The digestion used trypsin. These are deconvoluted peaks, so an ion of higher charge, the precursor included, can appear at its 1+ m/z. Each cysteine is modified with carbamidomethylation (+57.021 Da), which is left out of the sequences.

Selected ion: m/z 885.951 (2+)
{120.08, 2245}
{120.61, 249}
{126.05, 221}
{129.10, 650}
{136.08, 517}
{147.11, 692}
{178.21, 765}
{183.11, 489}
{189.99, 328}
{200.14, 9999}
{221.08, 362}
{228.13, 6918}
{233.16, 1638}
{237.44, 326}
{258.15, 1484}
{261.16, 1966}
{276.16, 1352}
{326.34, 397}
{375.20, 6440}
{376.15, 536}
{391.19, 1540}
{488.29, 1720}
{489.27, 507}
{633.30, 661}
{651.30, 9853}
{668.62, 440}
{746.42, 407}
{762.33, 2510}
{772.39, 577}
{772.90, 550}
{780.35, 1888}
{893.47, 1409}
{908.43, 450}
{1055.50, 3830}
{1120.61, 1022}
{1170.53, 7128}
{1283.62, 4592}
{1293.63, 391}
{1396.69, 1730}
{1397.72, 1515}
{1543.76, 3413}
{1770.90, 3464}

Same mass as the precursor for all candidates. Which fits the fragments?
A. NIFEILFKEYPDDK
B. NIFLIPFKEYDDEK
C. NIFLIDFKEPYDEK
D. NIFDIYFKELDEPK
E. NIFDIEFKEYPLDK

C

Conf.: very strong
Matched peaks:
  200.14 a2
  651.30 y5
  1170.53 y9
  228.13 b2
  375.20 b3
  1283.62 y10
  1055.50 y8
  1770.90 parent
  1543.76 y12
  762.33 y6-H2O
  120.08 F immonium
  261.16 internal IF
  780.35 y6
  1396.69 y11
  488.29 b4
  233.16 internal IF-CO
  391.19 y3
  258.15 y2-H2O
  276.16 y2
  1120.61 b9
  147.11 y1
  633.30 y10-H2O++
  129.10 y1-H2O
  772.39 y12++
  376.15 internal PYD
  136.08 Y immonium
  489.27 internal FLID
  908.43 y7